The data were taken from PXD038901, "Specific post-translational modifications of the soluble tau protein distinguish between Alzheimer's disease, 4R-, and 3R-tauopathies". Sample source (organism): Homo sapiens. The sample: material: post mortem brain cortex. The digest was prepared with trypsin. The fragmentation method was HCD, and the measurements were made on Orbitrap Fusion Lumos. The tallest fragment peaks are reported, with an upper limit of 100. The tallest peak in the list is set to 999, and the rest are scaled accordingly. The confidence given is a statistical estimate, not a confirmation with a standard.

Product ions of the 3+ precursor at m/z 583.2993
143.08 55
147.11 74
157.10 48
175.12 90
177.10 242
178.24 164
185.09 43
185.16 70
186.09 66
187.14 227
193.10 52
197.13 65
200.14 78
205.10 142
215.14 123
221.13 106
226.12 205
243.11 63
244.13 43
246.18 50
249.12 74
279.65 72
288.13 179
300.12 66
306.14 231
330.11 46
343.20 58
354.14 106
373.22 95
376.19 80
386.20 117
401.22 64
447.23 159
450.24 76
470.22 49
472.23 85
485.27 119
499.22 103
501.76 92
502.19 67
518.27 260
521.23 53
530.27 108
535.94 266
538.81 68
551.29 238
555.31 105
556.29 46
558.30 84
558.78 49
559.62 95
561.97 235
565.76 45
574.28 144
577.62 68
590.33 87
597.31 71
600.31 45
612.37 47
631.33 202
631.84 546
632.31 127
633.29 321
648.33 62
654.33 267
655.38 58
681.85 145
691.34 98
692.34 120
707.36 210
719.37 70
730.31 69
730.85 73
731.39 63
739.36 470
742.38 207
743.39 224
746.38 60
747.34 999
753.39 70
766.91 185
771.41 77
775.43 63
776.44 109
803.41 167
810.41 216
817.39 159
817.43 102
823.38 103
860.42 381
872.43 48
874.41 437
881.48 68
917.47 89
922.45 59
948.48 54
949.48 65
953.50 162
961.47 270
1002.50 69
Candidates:
  AAKDVFNKGYGFGM[Oxidation]VK (0.99)
Explained intensity: 32%; Cleavages seen: 14 of 15; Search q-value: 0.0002; Source protein: Non-selective voltage-gated ion channel VDAC3 (VDAC3, Q9Y277); Location: 13-28; Order not fixed by the main ion series: G13-M14
Assignments: 147.11 (y(1)), 246.18 (y(2)), 450.24 (y(4)), 597.31 (y(5)), 654.33 (y(6)), 817.39 (y(7)), 874.41 (y(8)), 1002.50 (y(9)), 501.76 (y(9)(2+)), 558.78 (y(10)(2+)), 632.31 (y(11)(2+)), 681.85 (y(12)(2+)), 739.36 (y(13)(2+)), 803.41 (y(14)(2+)), 535.94 (y(14)(3+)), 559.62 (y(15)(3+)), 143.08 (b(2)), 386.20 (b(4)), 485.27 (b(5)), 746.38 (b(7)), 376.19 (y(3)-NH3), 590.33 (y(6)-CH4SO), 753.39 (y(7)-CH4SO), 810.41 (y(8)-CH4SO), 600.31 (y(11)-CH4SO(2+)), 707.36 (y(13)-CH4SO(2+)), 730.85 (y(13)-NH3(2+)), 771.41 (y(14)-CH4SO(2+)), 185.09 (b(4)-NH3(2+)), 561.97 (p-CH4SO(3+)), 577.62 (p-NH3(3+)), 343.20 (int. KDV)
Likely interfering peptide: GFTLNDAANSR, charge 2, m/z 583.28; its peaks: 175.12 (y(1)), 205.10 (b(2)), 306.14 (b(3)), 447.23 (y(4)), 518.27 (y(5)), 633.29 (y(6)), 747.34 (y(7)), 860.42 (y(8)), 961.47 (y(9))